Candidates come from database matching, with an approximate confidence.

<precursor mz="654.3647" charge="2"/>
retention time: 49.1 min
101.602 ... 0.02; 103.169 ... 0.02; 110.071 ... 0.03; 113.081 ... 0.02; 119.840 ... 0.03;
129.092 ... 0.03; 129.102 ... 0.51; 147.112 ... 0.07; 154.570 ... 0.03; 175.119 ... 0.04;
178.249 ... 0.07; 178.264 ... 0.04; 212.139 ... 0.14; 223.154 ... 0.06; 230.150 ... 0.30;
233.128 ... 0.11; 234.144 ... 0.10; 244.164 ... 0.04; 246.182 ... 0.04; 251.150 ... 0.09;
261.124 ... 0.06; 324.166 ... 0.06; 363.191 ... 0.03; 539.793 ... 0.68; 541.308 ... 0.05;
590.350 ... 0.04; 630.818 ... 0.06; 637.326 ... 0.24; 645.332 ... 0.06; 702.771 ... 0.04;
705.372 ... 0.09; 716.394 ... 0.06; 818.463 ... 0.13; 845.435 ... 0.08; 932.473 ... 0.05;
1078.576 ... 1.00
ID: TKPYLDKVESK - 99%
Molecular formula: C59H98N14O19; Intensity explained: 74%; Backbone bonds with an ion: 7 of 10; Precursor neutral mass: 1306.715 Da; Order not fixed by the main ion series: T1-K2, P3-Y4, K7-V8
Peak labels:
y1-H2O 129.102
y1 147.112
b2-H2O 212.139
b2 230.150
internal PY-CO 233.128
y2 234.144
internal PY 261.124
y3 363.191
y9^2 539.793
y5 590.350
y6 705.372
internal PYLDKV 716.394
y7 818.463
y9 1078.576

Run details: Experimental condition: organism: Saccharomyces cerevisiae. Digestion of the proteins employed trypsin. The fragmentation method was HCD.